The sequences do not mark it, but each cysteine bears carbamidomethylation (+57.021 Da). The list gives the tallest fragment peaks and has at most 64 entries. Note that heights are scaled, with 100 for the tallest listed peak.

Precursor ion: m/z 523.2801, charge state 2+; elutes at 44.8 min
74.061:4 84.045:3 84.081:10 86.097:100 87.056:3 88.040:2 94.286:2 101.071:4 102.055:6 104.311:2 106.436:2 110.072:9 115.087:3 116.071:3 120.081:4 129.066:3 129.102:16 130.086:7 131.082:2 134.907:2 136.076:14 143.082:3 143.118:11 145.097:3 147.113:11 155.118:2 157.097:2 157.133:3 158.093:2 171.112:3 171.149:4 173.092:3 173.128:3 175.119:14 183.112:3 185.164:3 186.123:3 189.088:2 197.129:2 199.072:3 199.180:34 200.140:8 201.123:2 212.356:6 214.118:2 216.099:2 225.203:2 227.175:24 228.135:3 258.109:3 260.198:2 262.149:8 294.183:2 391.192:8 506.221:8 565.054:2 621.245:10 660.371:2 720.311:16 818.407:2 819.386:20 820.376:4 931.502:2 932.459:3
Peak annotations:
ion	m/z
y1	175.12
y2	262.15
y3	391.19
y4	506.22
y5	621.25
y6	720.31
y7	819.39
y8	932.46
b2	227.18
y1-NH3	158.09
a2	199.18
imm E-H2O	84.05
imm L/I	86.10
imm D	88.04
imm E	102.06
Best candidate: ILVVDDESR, near certain
Bond coverage: 8 of 8

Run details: Proteins were subjected to digestion with trypsin. MS/MS acquired on Q Exactive HF.